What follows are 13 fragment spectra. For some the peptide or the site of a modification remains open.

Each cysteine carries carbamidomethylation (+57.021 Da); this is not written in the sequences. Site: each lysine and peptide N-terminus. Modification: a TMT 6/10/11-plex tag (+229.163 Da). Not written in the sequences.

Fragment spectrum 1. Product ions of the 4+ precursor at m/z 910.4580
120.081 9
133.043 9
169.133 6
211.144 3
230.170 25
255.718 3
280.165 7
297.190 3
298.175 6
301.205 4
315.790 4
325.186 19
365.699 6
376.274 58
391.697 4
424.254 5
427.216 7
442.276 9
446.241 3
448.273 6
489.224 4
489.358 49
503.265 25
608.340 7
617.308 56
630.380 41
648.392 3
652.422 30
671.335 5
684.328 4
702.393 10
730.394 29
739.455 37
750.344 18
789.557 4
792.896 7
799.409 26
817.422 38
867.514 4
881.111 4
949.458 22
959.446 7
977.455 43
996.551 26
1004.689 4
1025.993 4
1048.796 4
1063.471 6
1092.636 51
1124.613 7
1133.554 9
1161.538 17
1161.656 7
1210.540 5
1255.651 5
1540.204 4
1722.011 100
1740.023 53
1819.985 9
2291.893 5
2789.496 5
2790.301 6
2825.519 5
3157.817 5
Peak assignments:
- 376.274: y1
- 489.358: y2
- 652.422: y3
- 739.455: y4
- 867.514: y5
- 996.551: y6
- 1124.613: y7
- 1255.651: y8
- 503.265: b3
- 617.308: b4
- 730.394: b5
- 817.422: b6
- 977.455: b7
- 1161.538: b9
- 799.409: b6-H2O
- 959.446: b7-H2O
- 702.393: a5
- 949.458: a7
- 211.144: int. PL
- 280.165: int. SPL-H2O
- 298.175: int. SPL
- 325.186: int. PLN
- 424.254: int. PLNV
- 427.216: int. EPVT
- 608.340: int. PSPLNV
- 133.043: Imm-C(cam)
- 230.170: intact tag
Likeliest peptide: SADNLSCPSPLNVMEPVTELMQEQSYLK
Conf.: 0.99
Runners-up: none in contention
Calculated monoisotopic mass: 3637.8084 Da | Precursor error: -1.5 ppm | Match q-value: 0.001 | From protein: Protein ITPRID2 (ITPRID2, P28290)

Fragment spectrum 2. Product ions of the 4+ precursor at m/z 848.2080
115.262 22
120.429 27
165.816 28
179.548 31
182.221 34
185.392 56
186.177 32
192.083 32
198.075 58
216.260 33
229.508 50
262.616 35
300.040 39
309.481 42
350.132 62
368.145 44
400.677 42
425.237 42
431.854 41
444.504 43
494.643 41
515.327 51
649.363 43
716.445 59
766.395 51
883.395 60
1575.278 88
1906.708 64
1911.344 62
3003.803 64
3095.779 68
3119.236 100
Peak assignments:
- 649.363: y4
- 883.395: b5
Likeliest peptide: FM(+15.99)CAQLPNPVLDSISIIDTPGILSGEK
Conf.: 0.60
Runners-up: none in contention

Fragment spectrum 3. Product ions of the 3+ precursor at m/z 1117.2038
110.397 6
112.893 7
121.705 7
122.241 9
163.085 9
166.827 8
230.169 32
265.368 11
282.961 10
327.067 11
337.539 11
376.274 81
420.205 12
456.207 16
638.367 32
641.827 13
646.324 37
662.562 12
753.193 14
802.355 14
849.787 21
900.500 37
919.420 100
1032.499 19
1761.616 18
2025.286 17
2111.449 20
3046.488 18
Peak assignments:
- 376.274: y1
- 638.367: y3
- 900.500: y5
- 646.324: b4
- 919.420: b7
- 1032.499: b8
- 456.207: int. PTQE
- 230.169: intact tag
Likeliest peptide: ATEDASDLNDDDNLPTQELYYVFDK
Conf.: 0.90
Runners-up: none in contention
Calculated monoisotopic mass: 3348.5927 Da | Precursor error: -0.9 ppm | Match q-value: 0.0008 | From protein: Terminal uridylyltransferase 4 (TUT4, Q5TAX3)

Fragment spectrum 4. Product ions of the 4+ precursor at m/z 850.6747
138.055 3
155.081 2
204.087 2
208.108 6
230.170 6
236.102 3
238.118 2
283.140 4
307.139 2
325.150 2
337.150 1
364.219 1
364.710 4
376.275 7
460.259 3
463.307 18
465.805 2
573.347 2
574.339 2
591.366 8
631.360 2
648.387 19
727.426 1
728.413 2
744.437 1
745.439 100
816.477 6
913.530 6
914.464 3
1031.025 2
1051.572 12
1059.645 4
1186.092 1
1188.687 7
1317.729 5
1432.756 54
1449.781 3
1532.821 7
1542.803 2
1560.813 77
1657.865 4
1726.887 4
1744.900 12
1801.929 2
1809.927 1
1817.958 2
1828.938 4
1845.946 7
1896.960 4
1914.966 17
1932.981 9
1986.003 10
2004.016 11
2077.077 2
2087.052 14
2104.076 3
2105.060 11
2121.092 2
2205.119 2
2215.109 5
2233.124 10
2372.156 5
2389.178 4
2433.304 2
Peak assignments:
- 376.275: y1
- 463.307: y2
- 591.366: y3
- 648.387: y4
- 745.439: y5
- 816.477: y6
- 913.530: y7
- 460.259: b2
- 573.347: b3
- 465.805: b4(2+)
- 1059.645: b5
- 1188.687: b6
- 1317.729: b7
- 1432.756: b8
- 1560.813: b9
- 1657.865: b10
- 1744.900: b11
- 1845.946: b12
- 1932.981: b13
- 2004.016: b14
- 2105.060: b15
- 2233.124: b16
- 574.339: y3-NH3
- 631.360: y4-NH3
- 727.426: y5-H2O
- 728.413: y5-NH3
- 364.219: y5-H2O(2+)
- 364.710: y5-NH3(2+)
- 1542.803: b9-H2O
- 1726.887: b11-H2O
- 914.464: b12-H2O(2+)
- 1914.966: b13-H2O
- 1986.003: b14-H2O
- 2087.052: b15-H2O
- 2215.109: b16-H2O
- 2389.178: b18-H3PO4
- 1532.821: a9
- 1817.958: a12
- 2077.077: a15
- 2205.119: a16
- 155.081: int. PG
- 283.140: int. PGQ
- 230.170: intact tag
Likeliest peptide: TEIKEEEDQPSTSATQSS(+79.97)PAPGQSK
Conf.: 0.70
Runners-up: TEIKEEEDQPSTSATQS(+79.97)SPAPGQSK - 0.25
The site of the modification is ambiguous.
From protein: Histone acetyltransferase p300 (EP300, Q09472)

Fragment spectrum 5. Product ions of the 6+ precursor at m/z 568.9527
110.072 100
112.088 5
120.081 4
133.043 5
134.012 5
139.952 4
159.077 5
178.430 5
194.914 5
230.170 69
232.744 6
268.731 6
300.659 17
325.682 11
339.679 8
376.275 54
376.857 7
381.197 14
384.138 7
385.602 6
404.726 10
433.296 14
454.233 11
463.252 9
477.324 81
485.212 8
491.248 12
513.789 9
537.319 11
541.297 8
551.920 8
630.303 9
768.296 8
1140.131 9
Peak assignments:
- 376.275: y1
- 477.324: y2
- 541.297: b3
- 339.679: b4(2+)
- 454.233: b6(2+)
- 381.197: b5-H2O(2+)
- 159.077: int. TG
- 110.072: Imm-H
- 112.088: Imm-R-NH3
- 230.170: intact tag
Likeliest peptide: SHSHTQEQTGETASEEQRPGGPSANVTK
Conf.: 0.60
Runners-up: none in contention

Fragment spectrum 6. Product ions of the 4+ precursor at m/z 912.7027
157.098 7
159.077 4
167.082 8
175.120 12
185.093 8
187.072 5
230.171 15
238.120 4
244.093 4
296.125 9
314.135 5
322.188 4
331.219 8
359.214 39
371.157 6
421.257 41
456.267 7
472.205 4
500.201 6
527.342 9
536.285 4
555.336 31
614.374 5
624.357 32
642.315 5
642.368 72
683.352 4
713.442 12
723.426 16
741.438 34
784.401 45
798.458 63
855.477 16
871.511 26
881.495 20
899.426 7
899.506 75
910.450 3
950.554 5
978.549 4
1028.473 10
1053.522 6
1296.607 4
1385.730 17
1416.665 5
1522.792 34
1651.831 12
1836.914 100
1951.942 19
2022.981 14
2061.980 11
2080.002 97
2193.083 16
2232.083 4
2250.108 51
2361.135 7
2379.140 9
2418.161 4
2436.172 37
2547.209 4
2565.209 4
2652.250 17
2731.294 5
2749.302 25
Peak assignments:
- 175.120: y1
- 322.188: y2
- 421.257: y3
- 536.285: y4
- 683.352: y5
- 784.401: y6
- 899.426: y7
- 1028.473: y8
- 1385.730: y9
- 1522.792: y10
- 1651.831: y11
- 1836.914: y13
- 1951.942: y14
- 2022.981: y15
- 2080.002: y16
- 2193.083: y17
- 2250.108: y18
- 2379.140: y19
- 2436.172: y20
- 2565.209: y21
- 2652.250: y22
- 2749.302: y23
- 359.214: b1
- 456.267: b2
- 555.336: b3
- 642.368: b4
- 741.438: b5
- 798.458: b6
- 899.506: b7
- 910.450: y13-NH3(2+)
- 2061.980: y16-H2O
- 2232.083: y18-H2O
- 2361.135: y19-H2O
- 2418.161: y20-H2O
- 2547.209: y21-H2O
- 2731.294: y23-H2O
- 1416.665: y24-H2O(2+)
- 624.357: b4-H2O
- 723.426: b5-H2O
- 881.495: b7-H2O
- 978.549: b8-H2O
- 331.219: a1
- 527.342: a3
- 614.374: a4
- 713.442: a5
- 871.511: a7
- 157.098: int. VG
- 159.077: int. GT
- 167.082: int. PS-H2O
- 185.093: int. PS
- 187.072: int. EG
- 244.093: int. GEG
- 296.125: int. PSE-H2O
- 314.135: int. PSE
- 371.157: int. PSEG
- 500.201: int. PSEGE
- 230.171: intact tag
Likeliest peptide: EPVSVGTPSEGEGLGADGQEHKEDTFDVFR
Conf.: 0.99
Runners-up: none in contention
Calculated monoisotopic mass: 3646.7793 Da | Precursor error: +0.7 ppm | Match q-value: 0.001 | From protein: SURP and G-patch domain-containing protein 2 (SUGP2, Q8IX01)

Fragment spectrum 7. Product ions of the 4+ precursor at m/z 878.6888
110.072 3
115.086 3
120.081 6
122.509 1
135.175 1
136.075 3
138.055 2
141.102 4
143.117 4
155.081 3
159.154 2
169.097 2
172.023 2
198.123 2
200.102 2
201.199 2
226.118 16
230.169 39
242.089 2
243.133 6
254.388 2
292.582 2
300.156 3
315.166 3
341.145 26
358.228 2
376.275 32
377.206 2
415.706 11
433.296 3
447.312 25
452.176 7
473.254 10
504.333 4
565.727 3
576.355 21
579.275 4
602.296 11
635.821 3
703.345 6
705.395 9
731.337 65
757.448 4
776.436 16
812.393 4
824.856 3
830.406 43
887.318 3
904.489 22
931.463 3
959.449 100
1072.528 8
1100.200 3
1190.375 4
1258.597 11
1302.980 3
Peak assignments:
- 376.275: y1
- 447.312: y2
- 576.355: y3
- 705.395: y4
- 776.436: y5
- 904.489: y7
- 358.228: b2
- 473.254: b3
- 602.296: b4
- 731.337: b5
- 830.406: b6
- 959.449: b7
- 1072.528: b8
- 1258.597: b10
- 812.393: b6-H2O
- 703.345: a5
- 141.102: int. PA-CO
- 155.081: int. GP
- 169.097: int. PA
- 198.123: int. PQ-CO
- 200.102: int. AAG
- 226.118: int. PQ
- 243.133: int. EL
- 300.156: int. LEG
- 341.145: int. PQD
- 230.169: intact tag
Likeliest peptide: GADEEVELEGLEPQDLEASAGPAAGAAEEAK
Conf.: 0.90
Runners-up: none in contention
Calculated monoisotopic mass: 3510.7255 Da | Precursor error: +0.2 ppm | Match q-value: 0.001 | From protein: Zinc finger and BTB domain-containing protein 10 (ZBTB10, Q96DT7)

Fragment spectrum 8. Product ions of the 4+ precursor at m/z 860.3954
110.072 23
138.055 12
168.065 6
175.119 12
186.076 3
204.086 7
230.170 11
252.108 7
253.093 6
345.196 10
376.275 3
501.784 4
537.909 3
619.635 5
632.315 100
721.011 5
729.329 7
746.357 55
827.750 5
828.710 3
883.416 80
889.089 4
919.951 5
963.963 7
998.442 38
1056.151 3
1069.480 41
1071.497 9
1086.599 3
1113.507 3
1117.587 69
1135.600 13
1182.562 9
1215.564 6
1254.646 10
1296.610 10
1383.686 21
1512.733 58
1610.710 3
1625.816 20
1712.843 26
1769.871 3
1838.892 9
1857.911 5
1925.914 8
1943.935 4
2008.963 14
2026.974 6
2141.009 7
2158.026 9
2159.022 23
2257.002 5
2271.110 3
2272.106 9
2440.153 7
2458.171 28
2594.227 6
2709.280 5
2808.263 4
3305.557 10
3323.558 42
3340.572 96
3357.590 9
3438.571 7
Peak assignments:
- 175.119: y1
- 632.315: y5
- 746.357: y6
- 883.416: y7
- 998.442: y8
- 1069.480: y9
- 1182.562: y10
- 1296.610: y11
- 345.196: b1
- 1215.564: b7
- 1610.710: b10
- 2257.002: b17
- 729.329: y6-NH3
- 501.784: b6-H3PO4(2+)
- 1117.587: b7-H3PO4
- 1254.646: b8-H3PO4
- 1383.686: b9-H3PO4
- 1512.733: b10-H3PO4
- 1625.816: b11-H3PO4
- 1712.843: b12-H3PO4
- 1769.871: b13-H3PO4
- 1943.935: b15-H3PO4
- 2159.022: b17-H3PO4
- 2272.106: b18-H3PO4
- 2458.171: b20-H3PO4
- 2709.280: b22-H3PO4
- 3438.571: precursor
- 252.108: int. HN
- 253.093: int. DH
- 110.072: Imm-H
- 230.170: intact tag
Likeliest peptide: DGS(+79.97)SKSDHEELSGSSTNLADHNPSSWR
Conf.: 0.50
Runners-up: DGSS(+79.97)KSDHEELSGSSTNLADHNPSSWR - 0.30; DGSSKS(+79.97)DHEELSGSSTNLADHNPSSWR - 0.20
The site of the modification is ambiguous.
From protein: Homeobox protein Meis2 (MEIS2, O14770)

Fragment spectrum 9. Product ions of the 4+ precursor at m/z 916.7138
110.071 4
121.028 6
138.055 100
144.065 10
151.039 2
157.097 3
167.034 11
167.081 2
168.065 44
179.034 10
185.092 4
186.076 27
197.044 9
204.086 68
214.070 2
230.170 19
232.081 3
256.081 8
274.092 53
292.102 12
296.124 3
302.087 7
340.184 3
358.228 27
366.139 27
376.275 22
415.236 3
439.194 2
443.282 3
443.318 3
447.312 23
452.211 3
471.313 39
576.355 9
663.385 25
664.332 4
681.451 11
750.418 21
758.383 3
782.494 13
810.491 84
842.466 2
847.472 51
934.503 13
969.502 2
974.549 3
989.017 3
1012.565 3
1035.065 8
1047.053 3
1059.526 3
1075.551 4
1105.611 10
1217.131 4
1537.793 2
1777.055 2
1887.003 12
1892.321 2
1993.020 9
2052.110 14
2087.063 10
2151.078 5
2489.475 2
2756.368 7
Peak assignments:
- 376.275: y1
- 447.312: y2
- 576.355: y3
- 663.385: y4
- 750.418: y5
- 847.472: y6
- 934.503: y7
- 1993.020: y17
- 358.228: b1
- 471.313: b2
- 681.451: b4
- 810.491: b5
- 1075.551: b18(2+)
- 415.236: y6-H2O(2+)
- 2756.368: y25-H3PO4
- 1105.611: b8-H3PO4
- 2052.110: b18-H3PO4
- 443.318: a2
- 782.494: a5
- 157.097: int. VG
- 167.081: int. PS-H2O
- 185.092: int. PS
- 340.184: int. PLE
- 452.211: int. PPQE
- 230.170: intact tag
Likeliest peptide: QLPLEPES(+79.97)PSGQVGPRPAPPQEESPSSEAK
Conf.: 0.85
Runners-up: none in contention
Calculated monoisotopic mass: 3662.8235 Da | Precursor error: +0.7 ppm | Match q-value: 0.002 | From protein: MAP7 domain-containing protein 1 (MAP7D1, Q3KQU3)

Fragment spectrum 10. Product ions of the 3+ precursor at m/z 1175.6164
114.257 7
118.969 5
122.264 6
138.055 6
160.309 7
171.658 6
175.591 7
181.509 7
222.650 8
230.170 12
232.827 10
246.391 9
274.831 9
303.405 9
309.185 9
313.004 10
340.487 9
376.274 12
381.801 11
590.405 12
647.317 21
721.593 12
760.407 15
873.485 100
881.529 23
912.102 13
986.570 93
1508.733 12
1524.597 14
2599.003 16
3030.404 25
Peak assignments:
- 376.274: y1
- 590.405: y3
- 881.529: y6
- 647.317: b4
- 760.407: b5
- 873.485: b6
- 986.570: b7
- 230.170: intact tag
Likeliest peptide: DSNTILLPSNPGDVTSMVAQAM(+15.99)GVYGALTK
Conf.: 0.35
Runners-up: DSNTILLPSNPGDVTSM(+15.99)VAQAMGVYGALTK - 0.20
The site of the modification is ambiguous.

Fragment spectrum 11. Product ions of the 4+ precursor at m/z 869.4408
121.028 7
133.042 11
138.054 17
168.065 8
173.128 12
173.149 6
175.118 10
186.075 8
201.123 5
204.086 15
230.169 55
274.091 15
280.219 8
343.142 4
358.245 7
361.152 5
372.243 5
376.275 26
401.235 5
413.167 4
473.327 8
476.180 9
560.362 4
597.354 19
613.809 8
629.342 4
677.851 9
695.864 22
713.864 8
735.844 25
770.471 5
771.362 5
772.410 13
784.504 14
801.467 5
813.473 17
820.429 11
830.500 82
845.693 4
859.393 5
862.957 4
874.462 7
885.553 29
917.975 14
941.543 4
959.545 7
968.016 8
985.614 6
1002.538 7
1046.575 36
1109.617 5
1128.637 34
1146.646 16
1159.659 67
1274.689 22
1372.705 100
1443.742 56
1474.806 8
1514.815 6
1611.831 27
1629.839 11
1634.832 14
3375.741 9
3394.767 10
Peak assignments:
- 175.118: y1
- 830.500: y5
- 959.545: y6
- 1046.575: y7
- 1159.659: y8
- 1274.689: y9
- 1474.806: y11
- 1634.832: y12
- 874.462: y13(2+)
- 917.975: y14(2+)
- 358.245: b2(2+)
- 613.809: b6(2+)
- 735.844: b8(2+)
- 771.362: b9(2+)
- 813.473: y5-NH3
- 784.504: b3-H3PO4
- 885.553: b4-H3PO4
- 1128.637: b6-H3PO4
- 629.342: b7-H3PO4(2+)
- 1372.705: b8-H3PO4
- 1443.742: b9-H3PO4
- 1629.839: b11-H3PO4
- 173.128: int. SL-CO
- 201.123: int. SL
- 343.142: int. SLC-H2O
- 361.152: int. SLC
- 476.180: int. CSLD
- 133.042: Imm-C(cam)
- 230.169: intact tag
Likeliest peptide: KQS(+79.97)TQDEDAVSLCSLDISEPSNKR
Conf.: 0.75
Runners-up: KQST(+79.97)QDEDAVSLCSLDISEPSNKR - 0.25
The site of the modification is ambiguous.
From protein: Isoform 2 of Rho guanine nucleotide exchange factor 3 (ARHGEF3, Q9NR81-2)

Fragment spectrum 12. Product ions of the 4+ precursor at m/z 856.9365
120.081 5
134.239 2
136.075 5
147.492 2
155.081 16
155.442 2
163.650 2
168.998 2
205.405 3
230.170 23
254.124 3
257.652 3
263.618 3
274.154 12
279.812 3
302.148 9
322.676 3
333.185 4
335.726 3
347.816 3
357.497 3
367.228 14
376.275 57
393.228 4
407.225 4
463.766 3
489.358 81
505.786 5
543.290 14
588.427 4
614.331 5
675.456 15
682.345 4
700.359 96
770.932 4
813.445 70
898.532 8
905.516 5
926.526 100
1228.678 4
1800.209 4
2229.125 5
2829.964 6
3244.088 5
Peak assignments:
- 376.275: y1
- 489.358: y2
- 588.427: y3
- 675.456: y4
- 905.516: y6
- 367.228: b1
- 257.652: b2(2+)
- 700.359: b4
- 813.445: b5
- 407.225: b5(2+)
- 926.526: b6
- 463.766: b6(2+)
- 614.331: b9(2+)
- 682.345: b4-H2O
- 898.532: a6
- 155.081: int. PG
- 302.148: int. PGF
- 543.290: int. PGFLQ
- 120.081: Imm-F
- 136.075: Imm-Y
- 230.170: intact tag
Likeliest peptide: HFADLLPGFLQAVNDSCYQNDDSVLK
Conf.: 0.90
Runners-up: none in contention
Calculated monoisotopic mass: 3423.7175 Da | Precursor error: -0.2 ppm | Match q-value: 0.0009 | From protein: Importin-5 (IPO5, O00410)

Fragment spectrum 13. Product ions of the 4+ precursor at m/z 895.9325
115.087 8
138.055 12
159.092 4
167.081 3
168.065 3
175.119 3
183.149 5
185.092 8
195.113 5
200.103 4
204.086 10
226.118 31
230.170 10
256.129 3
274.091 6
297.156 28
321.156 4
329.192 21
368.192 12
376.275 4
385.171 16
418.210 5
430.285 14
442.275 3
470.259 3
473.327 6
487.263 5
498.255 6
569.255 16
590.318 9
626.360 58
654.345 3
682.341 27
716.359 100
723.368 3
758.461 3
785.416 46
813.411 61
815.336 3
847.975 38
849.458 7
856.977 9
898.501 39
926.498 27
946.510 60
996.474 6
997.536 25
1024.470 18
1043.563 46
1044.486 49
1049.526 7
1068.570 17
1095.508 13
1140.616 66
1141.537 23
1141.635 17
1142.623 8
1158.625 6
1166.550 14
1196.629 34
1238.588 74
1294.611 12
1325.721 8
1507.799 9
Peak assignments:
- 175.119: y1
- 329.192: y3
- 442.275: y4
- 626.360: y6
- 1044.486: y10
- 1141.537: y11
- 1238.588: y12
- 430.285: b2
- 590.318: b3
- 1024.470: b7
- 1095.508: b8
- 1166.550: b9
- 1294.611: b10
- 849.458: y9-H3PO4
- 946.510: y10-H3PO4
- 1043.563: y11-H3PO4
- 1140.616: y12-H3PO4
- 1507.799: y16-H3PO4
- 716.359: b5-H3PO4
- 813.411: b6-H3PO4
- 926.498: b7-H3PO4
- 997.536: b8-H3PO4
- 1068.570: b9-H3PO4
- 1196.629: b10-H3PO4
- 996.474: a7
- 167.081: int. PS-H2O
- 185.092: int. PS
- 195.113: int. PP
- 200.103: int. AQ
- 226.118: int. QP
- 256.129: int. PSA
- 297.156: int. AQP
- 368.192: int. AAQP
- 385.171: int. PSAE
- 498.255: int. PSAEL
- 569.255: int. PSPSAE
- 230.170: intact tag
Likeliest peptide: TVCGS(+79.97)PLAAQPSPSAELPQAAPPPPGS(+79.97)PSLPGR
Conf.: 0.99
Runners-up: none in contention
Calculated monoisotopic mass: 3579.7037 Da | Precursor error: -0.8 ppm | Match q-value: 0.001 | From protein: Myocardin-related transcription factor A (MRTFA, Q969V6)

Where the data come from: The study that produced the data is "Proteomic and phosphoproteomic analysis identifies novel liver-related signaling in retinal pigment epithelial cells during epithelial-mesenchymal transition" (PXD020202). Source organism: Homo sapiens. Enzyme used for proteolysis: trypsin. Spectra from Q Exactive. Fragment m/z values are singly charged equivalents where a charge could be assigned, and as recorded otherwise.